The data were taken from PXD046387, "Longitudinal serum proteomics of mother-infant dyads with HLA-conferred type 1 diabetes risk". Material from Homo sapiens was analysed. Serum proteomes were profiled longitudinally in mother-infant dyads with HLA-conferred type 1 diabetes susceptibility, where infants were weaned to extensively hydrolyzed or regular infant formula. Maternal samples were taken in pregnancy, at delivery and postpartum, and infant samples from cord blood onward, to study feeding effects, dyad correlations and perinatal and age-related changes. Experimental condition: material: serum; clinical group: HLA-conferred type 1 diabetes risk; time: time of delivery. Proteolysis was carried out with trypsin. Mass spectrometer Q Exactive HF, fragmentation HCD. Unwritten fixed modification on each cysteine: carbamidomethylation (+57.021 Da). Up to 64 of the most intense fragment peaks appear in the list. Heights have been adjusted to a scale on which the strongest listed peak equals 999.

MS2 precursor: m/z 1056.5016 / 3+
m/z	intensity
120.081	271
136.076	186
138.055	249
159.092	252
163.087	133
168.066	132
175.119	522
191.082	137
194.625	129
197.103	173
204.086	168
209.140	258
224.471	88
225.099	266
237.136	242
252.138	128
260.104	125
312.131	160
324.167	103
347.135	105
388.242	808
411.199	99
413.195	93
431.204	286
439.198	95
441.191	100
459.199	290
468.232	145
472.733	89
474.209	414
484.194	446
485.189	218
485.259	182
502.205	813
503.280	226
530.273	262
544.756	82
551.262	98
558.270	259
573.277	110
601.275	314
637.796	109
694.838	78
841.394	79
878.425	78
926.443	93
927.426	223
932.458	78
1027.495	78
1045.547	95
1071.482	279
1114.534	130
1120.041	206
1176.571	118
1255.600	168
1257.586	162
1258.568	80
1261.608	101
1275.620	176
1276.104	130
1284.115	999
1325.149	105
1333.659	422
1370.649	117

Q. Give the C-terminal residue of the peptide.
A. Arginine [R].

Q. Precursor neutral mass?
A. 3166.483 Da [(m/z − 1.00728) × 3].

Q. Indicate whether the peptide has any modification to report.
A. Yes. Mods: carbamylation on the N-terminus.

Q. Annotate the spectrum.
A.
- 120.081: imm(F)
- 136.076: imm(Y)
- 159.092: imm(W)
- 163.087: a1
- 175.119: y1
- 191.082: b1
- 194.625: y3^2
- 197.103: int. SH-CO
- 209.140: int. HV-CO
- 225.099: int. SH
- 237.136: int. HV
- 252.138: y4^2
- 260.104: b2-H2O
- 312.131: int. SSH
- 324.167: int. SHV
- 347.135: b3-H2O
- 388.242: y3
- 411.199: int. SSHV
- 439.198: int. QFY
- 472.733: y9^2
- 474.209: a4
- 484.194: b4-H2O
- 485.259: y4-H2O
- 502.205: b4
- 544.756: y11^2
- 573.277: a5
- 601.275: b5
- 637.796: y12^2
- 841.394: b15^2
- 926.443: y9-H2O
- 927.426: y9-NH3
- 1027.495: y18^2
- 1071.482: y11-NH3
- 1114.534: b11
- 1120.041: y20^2
- 1176.571: y21^2
- 1255.600: y23^2
- 1257.586: y12-NH3
- 1261.608: b12
- 1275.620: b24^2
- 1284.115: y24^2
- 1325.149: y25-NH3^2
- 1333.659: y25^2
- 1370.649: y13-NH3

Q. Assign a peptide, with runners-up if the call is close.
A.
* [Carbamyl]-FSSHVGGTLGQFYQEVLWGSPAASDDGRR (0.90)